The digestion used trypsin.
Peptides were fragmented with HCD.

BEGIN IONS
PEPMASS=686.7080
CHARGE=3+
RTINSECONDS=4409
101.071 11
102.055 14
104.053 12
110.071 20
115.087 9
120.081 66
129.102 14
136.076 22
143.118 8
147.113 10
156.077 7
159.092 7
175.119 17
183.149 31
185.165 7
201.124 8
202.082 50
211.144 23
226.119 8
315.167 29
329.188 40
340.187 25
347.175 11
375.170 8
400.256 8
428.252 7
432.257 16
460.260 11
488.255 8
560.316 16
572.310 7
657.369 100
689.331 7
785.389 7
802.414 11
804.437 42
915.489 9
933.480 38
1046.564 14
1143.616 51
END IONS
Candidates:
1. SNLIGM[+15.9949]GILPLEFPQGVTR (very strong)
Modifications: oxidation on M6
Calculated monoisotopic mass: 2057.0979 Da
Precursor mass error: +2.1 ppm
Explained intensity: 82%
Backbone bonds with an ion: 13 of 18
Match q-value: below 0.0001
Measured neutral mass: 2057.102 Da
Residues the ladder does not order: S1-N2, G5-G7, G16-T18
Explained peaks: imm(Q) at 101.07 | imm(E) at 102.06 | imm(M) at 104.05 | imm(F) at 120.08 | y1 at 175.12 | int LP-CO at 183.15 | int VT at 201.12 | b2 at 202.08 | int LP at 211.14 | int PQ at 226.12 | b3 at 315.17 | y6(2+) at 329.19 | int PLE at 340.19 | int IGM[+15.9949]G at 375.17 | a4 at 400.26 | b4 at 428.25 | y4 at 432.26 | y5 at 560.32 | y10(2+) at 572.31 | y6 at 657.37 | b7 at 689.33 | b8-NH3 at 785.39 | b8 at 802.41 | y7 at 804.44 | y8 at 933.48 | y9 at 1046.56 | y10 at 1143.62